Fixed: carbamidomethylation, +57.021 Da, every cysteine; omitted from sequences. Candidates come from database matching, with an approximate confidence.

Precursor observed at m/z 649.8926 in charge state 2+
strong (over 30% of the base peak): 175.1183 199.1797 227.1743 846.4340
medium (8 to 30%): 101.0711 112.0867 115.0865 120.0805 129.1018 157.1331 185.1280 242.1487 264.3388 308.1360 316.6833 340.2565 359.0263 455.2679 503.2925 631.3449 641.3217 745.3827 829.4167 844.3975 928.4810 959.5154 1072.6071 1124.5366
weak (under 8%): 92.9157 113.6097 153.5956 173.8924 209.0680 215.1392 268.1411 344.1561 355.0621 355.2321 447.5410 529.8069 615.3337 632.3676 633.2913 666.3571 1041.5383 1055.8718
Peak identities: y1 175.12, y5 503.29, y6 631.34, y7 745.38, y8 846.43, y9 959.52, y10 1072.61, b2 227.17, b3 340.26, y8-NH3 829.42, a2 199.18, int IA-CO 157.13, int IA 185.13, int IT 215.14, int GIA 242.15, int TNQ 344.16, immonium Q 101.07, immonium R-NH3 112.09
Rank 1: LILITNQSGIAR, near certain
Theoretical neutral mass: 1297.7718 Da; Explained intensity: 67%; Backbone bonds with an ion: 7 of 11; Source protein: lipopolysaccharide heptosyltransferase II (gmhB, A0A0K2GGF9); Protein's organism: Nitrospira moscoviensis; Neutral mass: 1297.771 Da

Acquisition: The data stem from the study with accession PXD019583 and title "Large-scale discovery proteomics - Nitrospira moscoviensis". The specimen is from Nitrospira moscoviensis. Conditions of this sample: run type: fraction series; strain: M-1; genome: NZ_CP011801.1; material: cells; medium: NOB mineral salts medium with nitrite; setting: membrane bioreactor, steady state; extract: soluble protein fraction, high pH reversed-phase fractionated; fraction: high pH fraction 7. Enzyme used for proteolysis: trypsin. Mass spectrometer used: Q Exactive.